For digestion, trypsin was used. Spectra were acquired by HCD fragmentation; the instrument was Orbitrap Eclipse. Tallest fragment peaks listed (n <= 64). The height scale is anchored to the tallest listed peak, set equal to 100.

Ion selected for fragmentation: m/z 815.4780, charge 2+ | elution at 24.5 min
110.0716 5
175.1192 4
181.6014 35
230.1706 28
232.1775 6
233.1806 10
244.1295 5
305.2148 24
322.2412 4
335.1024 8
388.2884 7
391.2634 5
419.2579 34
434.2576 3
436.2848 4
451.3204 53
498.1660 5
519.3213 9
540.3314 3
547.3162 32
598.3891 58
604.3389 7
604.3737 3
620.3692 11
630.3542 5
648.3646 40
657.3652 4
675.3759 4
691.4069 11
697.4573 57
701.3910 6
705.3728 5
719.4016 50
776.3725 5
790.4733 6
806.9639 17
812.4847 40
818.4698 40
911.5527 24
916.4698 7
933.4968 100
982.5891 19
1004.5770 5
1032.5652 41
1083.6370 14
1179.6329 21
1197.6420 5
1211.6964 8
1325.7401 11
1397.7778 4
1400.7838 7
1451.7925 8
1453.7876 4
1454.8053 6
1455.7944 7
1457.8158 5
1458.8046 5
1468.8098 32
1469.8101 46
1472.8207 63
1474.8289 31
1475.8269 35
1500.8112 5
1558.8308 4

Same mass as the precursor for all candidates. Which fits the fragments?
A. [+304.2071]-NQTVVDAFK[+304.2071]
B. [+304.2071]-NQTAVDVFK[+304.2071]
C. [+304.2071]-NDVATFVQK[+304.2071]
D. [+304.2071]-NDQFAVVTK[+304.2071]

[+304.2071]-NQTAVDVFK[+304.2071], listed as B. Match counts for b and y ions: 10 for A, 16 for B, 4 for C and 4 for D.

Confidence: secure
Matched peaks: 305.2148 tag ion | 391.2634 a1 | 419.2579 b1 | 451.3204 y1 | 519.3213 a2 | 547.3162 b2 | 598.3891 y2 | 620.3692 a3 | 630.3542 b3-H2O | 648.3646 b3 | 691.4069 a4 | 697.4573 y3 | 701.3910 b4-H2O | 719.4016 b4 | 790.4733 a5 | 806.9639 prec-NH3++ | 812.4847 y4 | 818.4698 b5 | 911.5527 y5 | 916.4698 b6-NH3 | 933.4968 b6 | 982.5891 y6 | 1004.5770 a7 | 1032.5652 b7 | 1083.6370 y7 | 1179.6329 b8 | 1211.6964 y8